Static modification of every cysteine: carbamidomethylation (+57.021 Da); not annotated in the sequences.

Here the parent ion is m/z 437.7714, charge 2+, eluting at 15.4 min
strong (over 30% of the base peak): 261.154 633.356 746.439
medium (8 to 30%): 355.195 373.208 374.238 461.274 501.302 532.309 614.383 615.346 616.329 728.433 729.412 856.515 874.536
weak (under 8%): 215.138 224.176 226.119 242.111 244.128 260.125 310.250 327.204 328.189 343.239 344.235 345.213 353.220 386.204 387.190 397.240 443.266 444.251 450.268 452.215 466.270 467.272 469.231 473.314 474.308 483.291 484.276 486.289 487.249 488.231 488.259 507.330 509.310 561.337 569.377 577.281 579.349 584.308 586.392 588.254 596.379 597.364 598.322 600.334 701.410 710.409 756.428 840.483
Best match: KLTASINK
How sure: near certain
Close rivals: -
Modified residues: none
Bonds covered: 7 of 7
Neutral mass: 873.528 Da
Residues the ladder does not order: none
Identified fragments: 215.14 internal LT; 224.18 b2-H2O; 244.13 y2-NH3; 260.13 internal TAS; 261.15 y2; 343.24 b3; 373.21 internal LTAS; 374.24 y3; 386.20 internal ASIN; 397.24 b4-NH3; 443.27 y4-H2O; 444.25 y4-NH3; 461.27 y4; 483.29 b5-H2O; 484.28 b5-NH3; 501.30 b5; 532.31 y5; 586.39 a6; 596.38 b6-H2O; 597.36 b6-NH3; 614.38 b6; 615.35 y6-H2O; 616.33 y6-NH3; 633.36 y6; 710.41 b7-H2O; 728.43 b7; 729.41 y7-NH3; 746.44 y7; 874.54 p

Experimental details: Sample source (organism): Caulobacter vibrioides NA1000. Experimental condition: strain: NA1000; material: whole cells. The sample was digested using trypsin. Spectra were acquired on timsTOF Pro.